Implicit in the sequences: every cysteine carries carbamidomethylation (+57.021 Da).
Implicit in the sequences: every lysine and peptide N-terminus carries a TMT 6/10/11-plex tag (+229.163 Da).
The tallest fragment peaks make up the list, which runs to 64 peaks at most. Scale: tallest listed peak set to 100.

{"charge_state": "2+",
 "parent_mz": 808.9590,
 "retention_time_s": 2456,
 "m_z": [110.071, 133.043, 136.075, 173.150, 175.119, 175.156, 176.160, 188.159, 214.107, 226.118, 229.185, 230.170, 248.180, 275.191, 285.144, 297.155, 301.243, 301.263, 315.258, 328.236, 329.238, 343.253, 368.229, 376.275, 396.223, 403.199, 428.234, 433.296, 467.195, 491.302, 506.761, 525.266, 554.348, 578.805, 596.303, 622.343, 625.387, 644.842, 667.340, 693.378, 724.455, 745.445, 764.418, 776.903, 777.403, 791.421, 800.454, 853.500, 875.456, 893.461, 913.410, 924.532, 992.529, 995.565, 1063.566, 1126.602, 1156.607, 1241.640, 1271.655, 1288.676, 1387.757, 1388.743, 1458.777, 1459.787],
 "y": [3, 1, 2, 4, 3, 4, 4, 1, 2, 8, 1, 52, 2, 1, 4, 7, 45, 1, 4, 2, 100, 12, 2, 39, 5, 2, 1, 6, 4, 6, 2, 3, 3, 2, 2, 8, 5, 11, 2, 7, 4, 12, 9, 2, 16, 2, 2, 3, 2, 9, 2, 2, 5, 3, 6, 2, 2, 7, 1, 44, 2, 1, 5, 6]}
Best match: VPQAVQ(deam)AAMDK
Probability: 0.99
Modifications: deamidation on Q6; Calculated mass: 1615.9009 Da; Bonds covered: 9 of 10; Protein: Pyruvate:ferredoxin oxidoreductase (nifJ, A0ABX6NC80); Location: 239-249; Taxon: Oceanidesulfovibrio marinus; Measured neutral mass: 1615.903 Da; Residues the ladder does not order: P2-Q3
Explained peaks: 376.275 is y1 | 491.302 is y2 | 622.343 is y3 | 693.378 is y4 | 764.418 is y5 | 893.461 is y6 | 992.529 is y7 | 1063.566 is y8 | 1288.676 is y10 | 644.842 is y10++ | 329.238 is b1 | 554.348 is b3 | 625.387 is b4 | 724.455 is b5 | 853.500 is b6 | 924.532 is b7 | 995.565 is b8 | 1126.602 is b9 | 1241.640 is b10 | 875.456 is y6-H2O | 1271.655 is y10-NH3 | 301.243 is a1 | 226.118 is int. PQ | 297.155 is int. PQA | 396.223 is int. PQAV | 525.266 is int. PQAVQ(deam) | 596.303 is int. PQAVQ(deam)A | 230.170 is cleaved tag

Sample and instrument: Species sampled: Oceanidesulfovibrio marinus. Conditions of this sample: run type: fraction series; strain: CS1; material: cells. Digestion: trypsin. Spectra were recorded on Q Exactive Plus using HCD fragmentation.